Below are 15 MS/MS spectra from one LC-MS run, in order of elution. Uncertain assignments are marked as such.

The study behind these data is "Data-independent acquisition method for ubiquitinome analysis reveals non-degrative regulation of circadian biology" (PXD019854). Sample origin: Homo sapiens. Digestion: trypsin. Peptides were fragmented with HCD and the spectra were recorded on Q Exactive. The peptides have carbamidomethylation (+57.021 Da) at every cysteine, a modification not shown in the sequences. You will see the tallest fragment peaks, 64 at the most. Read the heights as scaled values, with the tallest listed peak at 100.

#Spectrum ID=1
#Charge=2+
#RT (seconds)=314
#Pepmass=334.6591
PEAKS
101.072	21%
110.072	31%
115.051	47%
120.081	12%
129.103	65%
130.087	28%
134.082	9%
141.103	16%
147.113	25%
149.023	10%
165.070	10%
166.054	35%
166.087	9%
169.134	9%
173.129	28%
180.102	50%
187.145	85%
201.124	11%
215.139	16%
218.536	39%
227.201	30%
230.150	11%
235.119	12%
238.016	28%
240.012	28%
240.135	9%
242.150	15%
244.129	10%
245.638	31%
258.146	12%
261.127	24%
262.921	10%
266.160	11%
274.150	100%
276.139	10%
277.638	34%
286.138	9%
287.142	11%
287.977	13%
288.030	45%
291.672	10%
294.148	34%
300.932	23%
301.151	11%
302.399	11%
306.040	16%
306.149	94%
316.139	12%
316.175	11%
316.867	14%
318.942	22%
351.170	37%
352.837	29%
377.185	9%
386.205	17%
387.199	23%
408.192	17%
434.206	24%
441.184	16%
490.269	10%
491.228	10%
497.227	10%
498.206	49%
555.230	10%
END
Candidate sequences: unidentified

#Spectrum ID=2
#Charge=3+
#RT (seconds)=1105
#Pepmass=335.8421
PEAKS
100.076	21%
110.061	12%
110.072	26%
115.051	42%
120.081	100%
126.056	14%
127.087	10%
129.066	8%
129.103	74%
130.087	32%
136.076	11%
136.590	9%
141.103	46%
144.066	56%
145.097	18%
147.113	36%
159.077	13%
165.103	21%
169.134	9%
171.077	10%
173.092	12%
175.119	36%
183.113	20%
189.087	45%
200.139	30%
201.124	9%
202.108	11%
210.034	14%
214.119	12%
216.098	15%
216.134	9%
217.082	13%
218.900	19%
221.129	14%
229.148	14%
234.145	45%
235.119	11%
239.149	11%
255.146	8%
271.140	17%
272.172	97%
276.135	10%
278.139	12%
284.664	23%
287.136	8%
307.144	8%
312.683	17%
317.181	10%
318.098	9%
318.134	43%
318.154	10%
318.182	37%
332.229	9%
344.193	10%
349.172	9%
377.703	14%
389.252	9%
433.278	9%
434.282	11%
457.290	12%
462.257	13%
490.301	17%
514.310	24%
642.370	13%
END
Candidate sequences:
#1 DTFQK(gg)PR (confidence 75%)
Annotation: 120.081 -> imm. F | 136.590 -> y2^2 | 175.119 -> y1 | 189.087 -> a2 | 217.082 -> b2 | 255.146 -> y2-NH3 | 272.172 -> y2 | 514.310 -> y3 | 642.370 -> y4

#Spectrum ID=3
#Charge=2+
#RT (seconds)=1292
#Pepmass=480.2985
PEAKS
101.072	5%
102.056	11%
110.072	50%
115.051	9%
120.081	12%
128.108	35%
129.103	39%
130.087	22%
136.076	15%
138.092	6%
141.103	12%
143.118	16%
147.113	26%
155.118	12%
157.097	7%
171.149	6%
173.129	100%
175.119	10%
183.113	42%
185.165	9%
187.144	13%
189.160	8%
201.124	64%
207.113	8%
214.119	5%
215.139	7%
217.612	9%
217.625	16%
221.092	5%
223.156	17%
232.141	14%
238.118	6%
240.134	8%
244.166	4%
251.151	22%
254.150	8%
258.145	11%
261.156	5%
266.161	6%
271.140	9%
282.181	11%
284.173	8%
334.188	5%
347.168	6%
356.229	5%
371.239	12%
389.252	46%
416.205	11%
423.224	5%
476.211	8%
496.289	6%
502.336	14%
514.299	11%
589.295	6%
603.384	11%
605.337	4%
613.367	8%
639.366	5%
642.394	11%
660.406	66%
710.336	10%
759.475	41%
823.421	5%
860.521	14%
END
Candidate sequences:
#1 VTVGTIK(gg)K (confidence 99%)
Annotation: 129.103 -> y1-H2O | 130.087 -> y1-NH3 | 147.113 -> y1 | 157.097 -> int VG | 173.129 -> a2 | 183.113 -> b2-H2O | 187.144 -> int TI-CO | 201.124 -> b2 | 215.139 -> int TI | 240.134 -> int TVG-H2O | 258.145 -> int TVG | 282.181 -> b3-H2O | 356.229 -> int IK(gg) | 371.239 -> y6-H2O^2 | 389.252 -> y2 | 502.336 -> y3 | 514.299 -> int GTIK(gg) | 603.384 -> y4 | 642.394 -> y5-H2O | 660.406 -> y5 | 759.475 -> y6 | 860.521 -> y7

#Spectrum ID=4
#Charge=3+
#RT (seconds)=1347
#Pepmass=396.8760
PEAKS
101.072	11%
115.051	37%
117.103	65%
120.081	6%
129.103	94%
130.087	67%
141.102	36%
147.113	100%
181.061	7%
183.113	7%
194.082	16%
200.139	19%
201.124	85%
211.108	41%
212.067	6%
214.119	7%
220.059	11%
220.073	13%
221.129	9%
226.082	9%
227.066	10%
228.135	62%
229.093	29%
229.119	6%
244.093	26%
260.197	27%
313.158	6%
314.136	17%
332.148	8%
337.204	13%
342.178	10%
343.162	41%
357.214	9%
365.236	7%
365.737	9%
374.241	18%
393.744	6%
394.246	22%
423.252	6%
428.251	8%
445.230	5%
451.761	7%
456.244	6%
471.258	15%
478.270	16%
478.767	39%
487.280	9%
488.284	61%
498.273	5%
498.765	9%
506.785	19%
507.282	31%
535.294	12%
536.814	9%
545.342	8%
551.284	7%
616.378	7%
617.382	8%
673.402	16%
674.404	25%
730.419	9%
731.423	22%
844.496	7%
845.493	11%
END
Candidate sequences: none found

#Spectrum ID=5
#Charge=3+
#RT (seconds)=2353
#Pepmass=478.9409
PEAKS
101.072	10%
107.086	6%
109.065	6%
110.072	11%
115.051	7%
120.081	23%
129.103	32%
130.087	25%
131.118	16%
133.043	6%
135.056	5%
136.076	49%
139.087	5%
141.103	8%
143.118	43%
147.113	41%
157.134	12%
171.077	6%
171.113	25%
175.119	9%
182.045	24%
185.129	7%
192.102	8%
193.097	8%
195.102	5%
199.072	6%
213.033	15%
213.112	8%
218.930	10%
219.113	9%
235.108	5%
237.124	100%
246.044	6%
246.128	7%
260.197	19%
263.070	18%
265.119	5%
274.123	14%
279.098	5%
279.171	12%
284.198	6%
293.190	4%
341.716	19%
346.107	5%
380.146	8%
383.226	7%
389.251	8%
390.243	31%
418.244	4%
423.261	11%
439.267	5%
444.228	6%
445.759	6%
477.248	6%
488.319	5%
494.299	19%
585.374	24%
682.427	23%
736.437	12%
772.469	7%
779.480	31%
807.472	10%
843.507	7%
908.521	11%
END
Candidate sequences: no peptide assigned

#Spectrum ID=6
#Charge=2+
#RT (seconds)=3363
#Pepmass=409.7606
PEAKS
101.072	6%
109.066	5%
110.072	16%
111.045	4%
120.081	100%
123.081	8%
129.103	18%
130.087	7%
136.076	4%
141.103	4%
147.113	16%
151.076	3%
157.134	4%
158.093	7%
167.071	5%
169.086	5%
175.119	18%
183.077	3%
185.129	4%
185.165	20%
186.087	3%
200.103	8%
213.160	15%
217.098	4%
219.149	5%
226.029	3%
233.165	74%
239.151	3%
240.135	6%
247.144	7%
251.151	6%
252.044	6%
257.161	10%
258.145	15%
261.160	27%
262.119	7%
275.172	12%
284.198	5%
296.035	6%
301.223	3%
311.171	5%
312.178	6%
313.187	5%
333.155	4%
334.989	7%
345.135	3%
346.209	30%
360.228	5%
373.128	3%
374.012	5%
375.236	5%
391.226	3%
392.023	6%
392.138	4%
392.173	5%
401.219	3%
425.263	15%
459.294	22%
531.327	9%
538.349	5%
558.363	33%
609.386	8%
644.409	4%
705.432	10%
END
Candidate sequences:
#1 LFVIAQK (confidence 95%)
Annotation: 101.072 -> imm. Q | 120.081 -> imm. F | 129.103 -> y1-H2O | 130.087 -> y1-NH3 | 147.113 -> y1 | 157.134 -> int IA-CO | 185.129 -> int IA | 185.165 -> int VI-CO | 200.103 -> int AQ | 213.160 -> int VI | 219.149 -> int FV-CO | 233.165 -> a2 | 247.144 -> int FV | 257.161 -> y2-H2O | 258.145 -> y2-NH3 | 261.160 -> b2 | 275.172 -> y2 | 284.198 -> int VIA | 313.187 -> int IAQ | 346.209 -> y3 | 360.228 -> b3 | 459.294 -> y4 | 558.363 -> y5 | 705.432 -> y6

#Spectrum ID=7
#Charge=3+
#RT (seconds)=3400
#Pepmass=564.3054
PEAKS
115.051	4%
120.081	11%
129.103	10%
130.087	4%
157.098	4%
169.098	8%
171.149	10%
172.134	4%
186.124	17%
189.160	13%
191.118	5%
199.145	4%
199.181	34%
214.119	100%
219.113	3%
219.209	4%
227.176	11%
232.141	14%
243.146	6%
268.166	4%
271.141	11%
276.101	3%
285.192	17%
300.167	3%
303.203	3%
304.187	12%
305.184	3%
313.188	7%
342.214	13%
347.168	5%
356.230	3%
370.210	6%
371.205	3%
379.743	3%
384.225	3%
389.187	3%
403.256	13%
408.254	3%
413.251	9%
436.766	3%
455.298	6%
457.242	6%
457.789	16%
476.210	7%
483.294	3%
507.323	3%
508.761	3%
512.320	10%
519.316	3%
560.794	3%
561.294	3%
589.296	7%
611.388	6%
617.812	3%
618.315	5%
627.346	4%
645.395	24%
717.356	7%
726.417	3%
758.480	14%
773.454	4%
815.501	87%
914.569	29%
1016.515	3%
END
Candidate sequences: not identified

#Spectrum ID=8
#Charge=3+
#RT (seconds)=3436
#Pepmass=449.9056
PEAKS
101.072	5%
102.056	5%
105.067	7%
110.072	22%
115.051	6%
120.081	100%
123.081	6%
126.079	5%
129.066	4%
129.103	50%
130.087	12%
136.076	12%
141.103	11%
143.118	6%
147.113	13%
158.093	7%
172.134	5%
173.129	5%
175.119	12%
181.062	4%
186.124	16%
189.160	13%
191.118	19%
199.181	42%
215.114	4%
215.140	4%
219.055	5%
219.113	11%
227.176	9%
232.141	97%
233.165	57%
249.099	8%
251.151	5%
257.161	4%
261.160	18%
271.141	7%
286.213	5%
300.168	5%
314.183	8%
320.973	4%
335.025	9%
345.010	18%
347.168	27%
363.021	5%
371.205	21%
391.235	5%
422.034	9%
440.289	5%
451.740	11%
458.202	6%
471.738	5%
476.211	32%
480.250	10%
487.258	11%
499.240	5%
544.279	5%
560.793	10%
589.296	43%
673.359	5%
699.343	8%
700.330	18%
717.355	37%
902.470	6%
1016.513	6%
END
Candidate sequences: none found

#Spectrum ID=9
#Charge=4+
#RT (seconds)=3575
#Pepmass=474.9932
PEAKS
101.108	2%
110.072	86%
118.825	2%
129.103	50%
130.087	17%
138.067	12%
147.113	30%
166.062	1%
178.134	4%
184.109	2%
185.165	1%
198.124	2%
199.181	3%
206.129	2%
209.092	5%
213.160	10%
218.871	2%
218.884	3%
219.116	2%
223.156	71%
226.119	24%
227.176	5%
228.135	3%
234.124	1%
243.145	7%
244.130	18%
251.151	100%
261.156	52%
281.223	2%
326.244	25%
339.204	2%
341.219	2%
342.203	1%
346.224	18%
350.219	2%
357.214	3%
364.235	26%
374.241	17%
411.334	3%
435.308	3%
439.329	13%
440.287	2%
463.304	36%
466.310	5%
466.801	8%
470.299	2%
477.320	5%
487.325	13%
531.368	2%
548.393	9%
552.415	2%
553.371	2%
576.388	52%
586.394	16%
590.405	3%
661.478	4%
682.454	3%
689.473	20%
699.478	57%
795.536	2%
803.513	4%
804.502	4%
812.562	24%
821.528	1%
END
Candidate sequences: none found
Some peaks fit a peptide that may have been co-isolated: HLIVLINK [z=2] - 147.113 -> y1 | 251.151 -> b2 | 261.156 -> y2 | 364.235 -> b3 | 374.241 -> y3 | 463.304 -> b4 | 487.325 -> y4 | 576.388 -> b5 | 586.394 -> y5 | 689.473 -> b6 | 699.478 -> y6 | 803.513 -> b7 | 812.562 -> y7

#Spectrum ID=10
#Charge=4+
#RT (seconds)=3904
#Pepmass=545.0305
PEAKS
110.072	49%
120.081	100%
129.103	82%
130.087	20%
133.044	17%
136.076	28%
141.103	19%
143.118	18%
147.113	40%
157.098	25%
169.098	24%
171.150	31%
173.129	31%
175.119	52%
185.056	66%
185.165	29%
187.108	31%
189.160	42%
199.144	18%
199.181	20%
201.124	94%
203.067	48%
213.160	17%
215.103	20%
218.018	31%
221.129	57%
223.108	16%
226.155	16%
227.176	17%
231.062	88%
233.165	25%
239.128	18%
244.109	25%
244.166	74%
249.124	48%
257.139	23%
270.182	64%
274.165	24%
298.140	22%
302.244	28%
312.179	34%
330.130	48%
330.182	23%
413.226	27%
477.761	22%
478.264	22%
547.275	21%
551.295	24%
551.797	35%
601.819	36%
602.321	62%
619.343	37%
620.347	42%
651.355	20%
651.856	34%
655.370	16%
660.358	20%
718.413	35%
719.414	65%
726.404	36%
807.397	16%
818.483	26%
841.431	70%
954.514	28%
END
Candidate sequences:
#1 VDSLLHGTFSAK(gg)M(ox)LSSEPK (confidence 90%)
Annotation: 110.072 -> imm. H | 120.081 -> imm. F | 129.103 -> y1-H2O | 130.087 -> y1-NH3 | 147.113 -> y1 | 187.108 -> y3^2 | 215.103 -> b2 | 226.155 -> y2-H2O | 244.166 -> y2 | 547.275 -> y5 | 660.358 -> y6 | 807.397 -> y7

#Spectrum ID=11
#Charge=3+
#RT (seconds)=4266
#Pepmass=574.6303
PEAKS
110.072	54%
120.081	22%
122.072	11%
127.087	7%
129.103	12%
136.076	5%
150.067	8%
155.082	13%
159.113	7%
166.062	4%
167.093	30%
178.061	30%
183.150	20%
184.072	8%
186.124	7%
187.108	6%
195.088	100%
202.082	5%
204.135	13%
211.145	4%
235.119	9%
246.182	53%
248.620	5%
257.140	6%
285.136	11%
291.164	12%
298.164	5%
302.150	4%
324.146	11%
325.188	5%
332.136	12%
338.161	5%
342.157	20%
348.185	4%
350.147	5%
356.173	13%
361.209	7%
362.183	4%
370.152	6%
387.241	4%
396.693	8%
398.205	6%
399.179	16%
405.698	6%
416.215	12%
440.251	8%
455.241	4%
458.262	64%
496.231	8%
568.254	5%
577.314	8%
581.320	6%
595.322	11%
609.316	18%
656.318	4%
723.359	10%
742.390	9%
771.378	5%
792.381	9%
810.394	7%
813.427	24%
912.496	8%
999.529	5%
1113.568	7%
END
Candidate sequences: not identified

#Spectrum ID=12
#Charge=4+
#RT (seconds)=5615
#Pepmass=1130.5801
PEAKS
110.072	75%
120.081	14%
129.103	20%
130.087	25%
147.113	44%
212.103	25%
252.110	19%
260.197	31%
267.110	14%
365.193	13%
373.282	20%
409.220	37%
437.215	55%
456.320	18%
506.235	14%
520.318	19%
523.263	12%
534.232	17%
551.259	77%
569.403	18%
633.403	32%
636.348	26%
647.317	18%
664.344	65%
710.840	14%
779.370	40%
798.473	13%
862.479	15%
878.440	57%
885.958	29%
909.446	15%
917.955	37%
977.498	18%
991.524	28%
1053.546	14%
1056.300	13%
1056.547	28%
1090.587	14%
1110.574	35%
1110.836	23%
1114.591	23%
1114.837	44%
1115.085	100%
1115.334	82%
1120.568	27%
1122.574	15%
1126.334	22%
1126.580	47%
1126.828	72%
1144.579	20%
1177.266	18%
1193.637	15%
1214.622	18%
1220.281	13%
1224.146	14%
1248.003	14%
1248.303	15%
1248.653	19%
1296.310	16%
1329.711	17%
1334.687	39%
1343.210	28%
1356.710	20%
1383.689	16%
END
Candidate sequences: no reliable match

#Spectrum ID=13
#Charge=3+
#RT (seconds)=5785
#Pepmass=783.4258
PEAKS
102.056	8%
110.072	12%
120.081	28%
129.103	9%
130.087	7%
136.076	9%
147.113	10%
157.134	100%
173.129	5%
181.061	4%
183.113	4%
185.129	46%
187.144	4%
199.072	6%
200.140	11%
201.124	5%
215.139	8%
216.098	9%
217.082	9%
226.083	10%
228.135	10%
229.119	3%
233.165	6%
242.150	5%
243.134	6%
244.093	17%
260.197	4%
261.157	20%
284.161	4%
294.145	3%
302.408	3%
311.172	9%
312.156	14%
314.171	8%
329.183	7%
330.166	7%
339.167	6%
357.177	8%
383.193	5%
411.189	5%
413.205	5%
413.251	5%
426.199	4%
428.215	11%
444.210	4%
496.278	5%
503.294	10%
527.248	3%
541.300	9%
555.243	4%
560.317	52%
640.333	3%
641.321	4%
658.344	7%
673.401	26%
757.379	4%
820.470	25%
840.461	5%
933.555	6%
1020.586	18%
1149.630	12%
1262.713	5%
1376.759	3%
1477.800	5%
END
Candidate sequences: not identified

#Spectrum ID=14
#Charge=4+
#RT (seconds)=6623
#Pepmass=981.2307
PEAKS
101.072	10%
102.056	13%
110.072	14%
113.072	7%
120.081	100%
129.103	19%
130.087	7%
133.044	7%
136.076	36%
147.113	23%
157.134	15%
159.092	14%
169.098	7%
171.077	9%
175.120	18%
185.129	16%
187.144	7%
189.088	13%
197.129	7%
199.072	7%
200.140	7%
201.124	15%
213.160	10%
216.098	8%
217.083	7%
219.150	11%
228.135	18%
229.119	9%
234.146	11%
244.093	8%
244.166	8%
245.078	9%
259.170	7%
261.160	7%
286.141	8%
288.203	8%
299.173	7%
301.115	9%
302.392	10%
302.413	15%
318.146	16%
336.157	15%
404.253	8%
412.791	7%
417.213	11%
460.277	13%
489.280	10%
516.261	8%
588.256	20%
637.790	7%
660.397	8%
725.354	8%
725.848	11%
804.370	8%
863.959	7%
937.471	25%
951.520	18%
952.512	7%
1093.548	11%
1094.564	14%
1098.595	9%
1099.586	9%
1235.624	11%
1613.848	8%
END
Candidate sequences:
#1 STFVEESELTSADESENLNILCK(gg)LFGSFSLEALK (confidence 90%)
Annotation: 102.056 -> imm. E | 120.081 -> imm. F | 129.103 -> y1-H2O | 130.087 -> y1-NH3 | 133.044 -> imm. C(cam) | 147.113 -> y1 | 171.077 -> b2-H2O | 189.088 -> b2 | 318.146 -> b3-H2O | 336.157 -> b3 | 417.213 -> b4-H2O | 460.277 -> y4 | 516.261 -> int LCK(gg) | 660.397 -> y6 | 863.959 -> y14^2 | 951.520 -> y9 | 1098.595 -> y10 | 1613.848 -> y13

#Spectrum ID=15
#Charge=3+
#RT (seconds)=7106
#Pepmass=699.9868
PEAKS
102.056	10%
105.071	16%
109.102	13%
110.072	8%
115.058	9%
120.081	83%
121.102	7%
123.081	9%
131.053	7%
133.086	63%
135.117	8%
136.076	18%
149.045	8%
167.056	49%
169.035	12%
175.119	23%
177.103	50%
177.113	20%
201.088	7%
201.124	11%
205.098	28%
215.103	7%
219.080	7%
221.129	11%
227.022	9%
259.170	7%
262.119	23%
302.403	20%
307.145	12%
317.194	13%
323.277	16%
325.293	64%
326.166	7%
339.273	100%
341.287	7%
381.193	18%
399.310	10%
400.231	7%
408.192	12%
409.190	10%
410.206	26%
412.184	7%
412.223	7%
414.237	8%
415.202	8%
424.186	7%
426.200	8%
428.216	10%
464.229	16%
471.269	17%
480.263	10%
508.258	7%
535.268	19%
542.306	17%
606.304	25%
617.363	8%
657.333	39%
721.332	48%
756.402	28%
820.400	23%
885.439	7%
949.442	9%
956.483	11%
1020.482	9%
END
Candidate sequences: no peptide assigned